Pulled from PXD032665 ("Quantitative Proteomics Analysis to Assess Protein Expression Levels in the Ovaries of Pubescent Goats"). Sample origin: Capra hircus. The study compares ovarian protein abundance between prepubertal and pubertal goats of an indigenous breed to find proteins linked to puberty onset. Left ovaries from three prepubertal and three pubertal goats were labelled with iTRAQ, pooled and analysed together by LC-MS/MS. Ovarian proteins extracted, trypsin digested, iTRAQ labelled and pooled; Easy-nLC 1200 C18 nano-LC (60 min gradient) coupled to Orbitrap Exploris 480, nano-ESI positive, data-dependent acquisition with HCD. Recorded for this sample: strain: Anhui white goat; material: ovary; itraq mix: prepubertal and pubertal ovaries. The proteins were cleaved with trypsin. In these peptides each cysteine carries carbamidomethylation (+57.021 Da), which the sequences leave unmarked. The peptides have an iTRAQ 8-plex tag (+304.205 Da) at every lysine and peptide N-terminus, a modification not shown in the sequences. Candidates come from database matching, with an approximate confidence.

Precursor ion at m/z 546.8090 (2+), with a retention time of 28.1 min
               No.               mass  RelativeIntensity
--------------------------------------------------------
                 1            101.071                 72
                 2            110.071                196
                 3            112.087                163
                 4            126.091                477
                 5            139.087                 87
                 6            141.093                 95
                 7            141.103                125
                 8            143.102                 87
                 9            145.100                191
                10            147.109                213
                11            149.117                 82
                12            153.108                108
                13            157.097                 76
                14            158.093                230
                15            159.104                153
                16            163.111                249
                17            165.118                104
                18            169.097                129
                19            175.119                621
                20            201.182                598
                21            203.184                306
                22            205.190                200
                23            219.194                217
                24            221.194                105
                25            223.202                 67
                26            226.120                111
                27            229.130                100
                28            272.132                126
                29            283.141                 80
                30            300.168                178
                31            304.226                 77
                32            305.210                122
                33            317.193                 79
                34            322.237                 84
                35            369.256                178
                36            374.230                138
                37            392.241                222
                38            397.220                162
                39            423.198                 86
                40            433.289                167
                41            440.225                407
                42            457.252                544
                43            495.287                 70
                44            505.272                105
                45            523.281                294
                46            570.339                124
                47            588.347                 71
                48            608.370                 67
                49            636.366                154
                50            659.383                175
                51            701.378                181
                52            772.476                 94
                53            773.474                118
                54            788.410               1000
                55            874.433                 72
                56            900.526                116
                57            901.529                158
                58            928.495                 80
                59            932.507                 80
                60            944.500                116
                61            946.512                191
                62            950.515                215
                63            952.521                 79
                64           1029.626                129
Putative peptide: SMIPAGGR [very likely]
PTMs: only the fixed ones | Chemical formula: C39[13C]7H81N14[15N]O13S | Explained intensity: 31% | Bonds covered: 4 of 7 | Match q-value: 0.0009 | Neutral mass: 1091.603 Da | Order not fixed by the main ion series: P4-G7
Identified fragments: 175.119: y1+, 457.252: y5+, 229.130: y5++, 570.339: y6+, 701.378: y7+, 392.241: b1+, 523.281: b2+, 636.366: b3+, 158.093: y1-NH3+, 272.132: y3-NH3+, 440.225: y5-NH3+, 505.272: b2-H2O+, 495.287: a2+, 608.370: a3+, 226.120: PAG internal, 283.141: PAGG internal, 112.087: imm. R-NH3